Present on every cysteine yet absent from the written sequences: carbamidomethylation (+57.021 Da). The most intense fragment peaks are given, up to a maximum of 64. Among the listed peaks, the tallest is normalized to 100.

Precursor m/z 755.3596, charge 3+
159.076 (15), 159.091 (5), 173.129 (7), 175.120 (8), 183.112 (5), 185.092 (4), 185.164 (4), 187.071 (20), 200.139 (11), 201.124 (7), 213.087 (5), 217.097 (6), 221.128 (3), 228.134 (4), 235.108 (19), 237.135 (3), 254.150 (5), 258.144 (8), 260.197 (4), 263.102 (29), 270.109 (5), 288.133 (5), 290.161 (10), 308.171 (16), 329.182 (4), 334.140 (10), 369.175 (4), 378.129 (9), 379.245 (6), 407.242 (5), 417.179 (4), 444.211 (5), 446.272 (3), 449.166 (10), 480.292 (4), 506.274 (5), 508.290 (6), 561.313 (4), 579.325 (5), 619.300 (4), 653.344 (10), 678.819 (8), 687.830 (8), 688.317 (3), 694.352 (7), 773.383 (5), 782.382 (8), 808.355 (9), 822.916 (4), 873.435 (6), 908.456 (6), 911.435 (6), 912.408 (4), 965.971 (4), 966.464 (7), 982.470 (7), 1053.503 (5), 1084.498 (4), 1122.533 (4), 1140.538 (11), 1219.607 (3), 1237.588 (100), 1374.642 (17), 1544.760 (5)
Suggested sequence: ADFDATVGIHPSAAEEFVTMR
Estimated confidence: very high
Other contenders: none in contention
Theoretical neutral mass: 2263.0579 Da | Intensity explained: 70% | Bond coverage: 14 of 20 | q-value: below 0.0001 | Order taken from the database: A1-D2, A5-V7, G8-I9, V18-M20
Assignments: 1237.588 y11; 263.102 int DF; 187.071 b2; 235.108 int DF-CO; 1374.642 y12; 308.171 int GIH; 159.076 a2; 1140.538 y10; 653.344 y5; 449.166 b4; 334.140 b3; 378.129 int DFD; 175.120 y1; 678.819 y12-H2O^2; 782.382 y6; 687.830 y12^2; 258.144 int TVG; 982.470 y8; 201.124 int TV; 173.129 int TV-CO; 908.456 y17^2; 911.435 y7; 1544.760 y14; 407.242 int VGIH; 506.274 y4; 1053.503 y9; 183.112 int TV-H2O; 185.092 int PS; 965.971 y18^2; 329.182 int ATVG; 619.300 y11^2; 1122.533 y10-H2O

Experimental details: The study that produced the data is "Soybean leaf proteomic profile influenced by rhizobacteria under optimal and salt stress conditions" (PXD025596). The sample was prepared from Glycine max. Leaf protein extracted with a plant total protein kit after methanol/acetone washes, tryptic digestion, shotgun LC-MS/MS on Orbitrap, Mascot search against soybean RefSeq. Sample conditions: material: leaf; setting: growth chamber, vermiculite; time: 28 days after planting. The proteins had been digested by trypsin. MS/MS acquired on Q Exactive HF.